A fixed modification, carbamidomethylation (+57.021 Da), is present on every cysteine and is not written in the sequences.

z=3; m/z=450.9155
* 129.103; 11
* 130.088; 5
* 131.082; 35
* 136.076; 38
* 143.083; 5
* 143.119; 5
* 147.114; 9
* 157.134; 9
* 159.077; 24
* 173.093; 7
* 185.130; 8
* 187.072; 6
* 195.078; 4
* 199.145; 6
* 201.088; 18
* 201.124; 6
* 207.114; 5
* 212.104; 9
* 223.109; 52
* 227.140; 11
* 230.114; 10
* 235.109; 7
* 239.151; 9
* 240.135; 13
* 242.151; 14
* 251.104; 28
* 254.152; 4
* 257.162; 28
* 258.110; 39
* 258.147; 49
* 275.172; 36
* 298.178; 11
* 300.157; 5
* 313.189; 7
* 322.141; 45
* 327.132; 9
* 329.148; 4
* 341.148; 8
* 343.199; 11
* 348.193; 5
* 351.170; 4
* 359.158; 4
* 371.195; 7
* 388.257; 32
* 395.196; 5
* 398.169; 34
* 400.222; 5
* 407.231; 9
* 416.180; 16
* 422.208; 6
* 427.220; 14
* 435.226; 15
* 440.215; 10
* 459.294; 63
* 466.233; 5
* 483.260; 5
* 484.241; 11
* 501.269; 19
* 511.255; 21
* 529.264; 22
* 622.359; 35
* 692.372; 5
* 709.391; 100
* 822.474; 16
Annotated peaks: y1+ +K = 147.114; y2+ +Q = 275.172; y3+ +I = 388.257; y4+ +A = 459.294; y5+ +Y = 622.359; y6+ +S = 709.391; y7+ +I = 822.474; b2+ +SA = 159.077; b3+ +A = 230.114; b4+ +E = 359.158; b5+ +G = 416.180; b6+ +L = 529.264; y1-H2O+ = 129.103; y1-NH3+ = 130.088; y2-H2O+ = 257.162; y2-NH3+ = 258.147; b3-H2O+ = 212.104; b4-H2O+ = 341.148; b5-H2O+ = 398.169; b6-H2O+ = 511.255; a2+ = 131.082; a6+ = 501.269; internal AA = 143.083; internal AI-CO = 157.134; internal AE-CO = 173.093; internal AI = 185.130; internal EG = 187.072; internal AE = 201.088; internal IS = 201.124; internal YA-CO = 207.114; internal SY-CO = 223.109; internal YA = 235.109; internal IQ = 242.151; internal SY = 251.104; internal AEG = 258.110; internal EGL = 300.157; internal AIQ = 313.189; internal SYA = 322.141; internal AAEG = 329.148; internal YAI = 348.193; internal AEGL = 371.195; internal ISYA = 435.226; Imm-Y = 136.076
Possible identities:
#1 SAAEGLISYAIQK: very strong
Molecular formula: C60H99N15O20
Calculated monoisotopic mass: 1349.7191 Da
Error: +4.1 ppm
Explained intensity: 85%
Bond coverage: 11 of 12
Organism: Homo sapiens
Precursor neutral mass: 1349.725 Da
Order not fixed by the main ion series: S1-A2

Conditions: Sample: Homo sapiens. MS/MS fragmentation: HCD.